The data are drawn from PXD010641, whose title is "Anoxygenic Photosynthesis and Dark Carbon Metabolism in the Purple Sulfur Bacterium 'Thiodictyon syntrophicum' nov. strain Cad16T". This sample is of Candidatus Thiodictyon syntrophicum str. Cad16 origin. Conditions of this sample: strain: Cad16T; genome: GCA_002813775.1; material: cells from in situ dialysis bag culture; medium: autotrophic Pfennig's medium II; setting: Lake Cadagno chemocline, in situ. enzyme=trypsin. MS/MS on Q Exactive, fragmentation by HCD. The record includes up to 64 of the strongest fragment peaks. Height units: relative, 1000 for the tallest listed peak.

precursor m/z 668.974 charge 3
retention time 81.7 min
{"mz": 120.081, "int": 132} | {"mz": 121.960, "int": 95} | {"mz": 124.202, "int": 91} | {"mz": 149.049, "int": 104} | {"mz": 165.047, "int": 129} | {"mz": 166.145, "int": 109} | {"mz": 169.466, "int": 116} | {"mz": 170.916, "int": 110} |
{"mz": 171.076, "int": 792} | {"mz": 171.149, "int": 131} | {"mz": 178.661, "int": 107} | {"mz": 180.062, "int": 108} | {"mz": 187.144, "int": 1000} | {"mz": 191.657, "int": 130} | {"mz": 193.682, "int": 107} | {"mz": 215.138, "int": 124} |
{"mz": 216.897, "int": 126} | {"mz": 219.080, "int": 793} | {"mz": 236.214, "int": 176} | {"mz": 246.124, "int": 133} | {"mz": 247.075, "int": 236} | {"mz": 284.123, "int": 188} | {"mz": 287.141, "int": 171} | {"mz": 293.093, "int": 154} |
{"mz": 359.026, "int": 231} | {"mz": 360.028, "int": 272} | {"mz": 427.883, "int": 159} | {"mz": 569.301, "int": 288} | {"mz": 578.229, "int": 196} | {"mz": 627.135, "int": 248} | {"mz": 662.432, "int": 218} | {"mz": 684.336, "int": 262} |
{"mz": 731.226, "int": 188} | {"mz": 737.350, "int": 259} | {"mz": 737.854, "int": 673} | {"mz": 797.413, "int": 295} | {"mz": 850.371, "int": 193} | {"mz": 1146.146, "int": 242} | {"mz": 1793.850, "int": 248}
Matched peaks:
* 569.30 = y5
* 684.34 = y6 +D
* 797.41 = y7 +I
* 737.35 = y13^2
* 247.08 = b2 +DM
* 219.08 = a2
* 284.12 = internal PDA
* 578.23 = internal PDAM[Oxidation]F
* 120.08 = immonium F
Rank 1: DMDGLPDAM[Oxidation]FVIDVGHEK (0.90)
Modified residues: oxidation on M9
Chemical formula: C86H133N21O30S2
Calculated mass: 2003.8969 Da
Share of listed intensity explained: 28%
Observed mass: 2003.900 Da